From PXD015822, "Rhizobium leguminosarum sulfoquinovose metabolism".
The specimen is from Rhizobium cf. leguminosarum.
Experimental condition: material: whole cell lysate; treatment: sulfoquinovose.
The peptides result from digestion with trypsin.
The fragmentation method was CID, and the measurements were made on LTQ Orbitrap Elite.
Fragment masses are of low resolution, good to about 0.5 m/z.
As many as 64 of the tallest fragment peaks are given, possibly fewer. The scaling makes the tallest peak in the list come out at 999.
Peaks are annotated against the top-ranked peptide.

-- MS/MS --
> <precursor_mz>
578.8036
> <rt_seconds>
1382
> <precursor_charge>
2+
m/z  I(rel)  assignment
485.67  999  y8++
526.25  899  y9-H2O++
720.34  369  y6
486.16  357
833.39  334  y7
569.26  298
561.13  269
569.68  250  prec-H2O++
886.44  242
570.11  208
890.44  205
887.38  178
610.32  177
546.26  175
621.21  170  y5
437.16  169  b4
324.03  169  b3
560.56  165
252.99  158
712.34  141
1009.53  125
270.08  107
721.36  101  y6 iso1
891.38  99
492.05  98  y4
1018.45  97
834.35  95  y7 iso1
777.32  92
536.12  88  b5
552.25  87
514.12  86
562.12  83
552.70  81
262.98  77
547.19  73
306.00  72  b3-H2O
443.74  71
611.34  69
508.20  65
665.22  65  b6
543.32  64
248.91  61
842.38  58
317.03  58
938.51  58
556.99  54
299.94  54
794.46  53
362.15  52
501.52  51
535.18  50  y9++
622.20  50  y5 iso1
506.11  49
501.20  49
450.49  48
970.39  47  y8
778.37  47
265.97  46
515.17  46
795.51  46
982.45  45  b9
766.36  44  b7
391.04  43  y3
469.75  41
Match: SVHLVETSER
Estimated probability: 99%
Other contenders: nothing close
Modified residues: none; Calculated mass: 1155.5884 Da; Precursor mass error: +3.7 ppm; Matched intensity: 47%; Bond coverage: 8 of 9; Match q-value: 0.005; Specificity: one end was not made by the enzyme